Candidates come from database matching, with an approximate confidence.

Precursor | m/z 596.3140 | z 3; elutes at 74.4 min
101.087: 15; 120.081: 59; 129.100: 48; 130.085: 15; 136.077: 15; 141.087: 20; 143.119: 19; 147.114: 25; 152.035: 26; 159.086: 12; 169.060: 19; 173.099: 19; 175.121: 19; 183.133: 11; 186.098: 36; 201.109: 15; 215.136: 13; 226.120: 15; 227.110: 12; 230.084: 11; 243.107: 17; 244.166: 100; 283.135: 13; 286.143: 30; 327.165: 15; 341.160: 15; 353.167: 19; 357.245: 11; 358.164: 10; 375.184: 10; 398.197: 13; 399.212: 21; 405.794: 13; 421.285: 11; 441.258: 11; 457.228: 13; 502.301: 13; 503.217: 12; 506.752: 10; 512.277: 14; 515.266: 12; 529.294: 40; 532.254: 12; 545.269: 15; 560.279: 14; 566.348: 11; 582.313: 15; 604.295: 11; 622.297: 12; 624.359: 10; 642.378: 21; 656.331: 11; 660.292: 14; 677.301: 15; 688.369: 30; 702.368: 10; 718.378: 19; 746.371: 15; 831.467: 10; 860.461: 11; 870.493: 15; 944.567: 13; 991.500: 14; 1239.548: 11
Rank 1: GQGIGKDNFDILGDLPK
Chance of being right: 99%
Mods: none
Chemical formula: C79H127N21O26
Theoretical neutral mass: 1785.9261 Da
Precursor mass error: -3.3 ppm
Backbone bonds with an ion: 8 of 16
Order not fixed by the main ion series: G1-G3, I4-D7, N8-F9, D10-I11, G13-D14
Explained peaks: 147.11 -> y1, 244.17 -> y2, 357.25 -> y3, 529.29 -> y5, 642.38 -> y6, 870.49 -> y8, 243.11 -> b3, 656.33 -> b7, 129.10 -> y1-H2O, 130.09 -> y1-NH3, 512.28 -> y5-NH3, 624.36 -> y6-H2O, 169.06 -> b2-NH3, 120.08 -> imm. F

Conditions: The sample under study is from Corynebacterium glutamicum ATCC 13032. The protease here was trypsin. Instrument | TripleTOF 6600.